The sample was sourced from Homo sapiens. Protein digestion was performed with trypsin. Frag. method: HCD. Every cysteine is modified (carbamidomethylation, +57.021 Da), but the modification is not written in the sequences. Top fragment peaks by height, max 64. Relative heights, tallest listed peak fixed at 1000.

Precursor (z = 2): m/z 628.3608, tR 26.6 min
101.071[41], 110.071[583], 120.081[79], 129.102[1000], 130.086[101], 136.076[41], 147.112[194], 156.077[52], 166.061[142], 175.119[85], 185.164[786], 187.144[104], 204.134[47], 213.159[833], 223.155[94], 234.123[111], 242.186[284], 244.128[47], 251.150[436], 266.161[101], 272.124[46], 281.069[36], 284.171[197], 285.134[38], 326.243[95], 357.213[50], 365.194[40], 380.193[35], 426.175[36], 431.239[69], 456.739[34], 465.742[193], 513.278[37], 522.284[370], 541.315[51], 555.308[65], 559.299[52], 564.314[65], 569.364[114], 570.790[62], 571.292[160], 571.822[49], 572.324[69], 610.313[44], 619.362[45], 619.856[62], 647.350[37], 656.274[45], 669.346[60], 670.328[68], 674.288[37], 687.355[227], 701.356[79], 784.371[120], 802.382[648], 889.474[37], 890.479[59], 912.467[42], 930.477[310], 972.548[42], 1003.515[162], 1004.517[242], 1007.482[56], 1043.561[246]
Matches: {"LVIKN(+0.98)QQFHK": "near certain, 99%"}
Modifications: deamidation on N5; Chemical formula: C58H94N16O15; Intensity explained: 71%; Cleavages seen: 9 of 9; From protein: Non-POU domain-containing octamer-binding protein (NONO, Q15233); Location: 240-249; Taxon: Homo sapiens
Peak annotations:
mz,ion
147.112,y1
284.171,y2
431.239,y3
559.299,y4
687.355,y5
802.382,y6
930.477,y7
465.742,y7^2
1043.561,y8
522.284,y8^2
571.822,y9^2
213.159,b2
326.243,b3
569.364,b5
972.548,b8
555.308,b9^2
129.102,y1-H2O
130.086,y1-NH3
266.161,y2-H2O
670.328,y5-NH3
185.164,a2
242.186,internal IK
244.128,internal KN(+0.98)
285.134,internal FH
357.213,internal IKN(+0.98)
101.071,Q immonium
110.071,H immonium
120.081,F immonium
572.324,y9^2+i
Further peaks fit a co-eluting peptide: LHNELQSGSLR/2 at m/z 627.33, with y1 175.119, b2 251.150, b3 365.194, y6 647.350, y8 889.474, y9 1003.515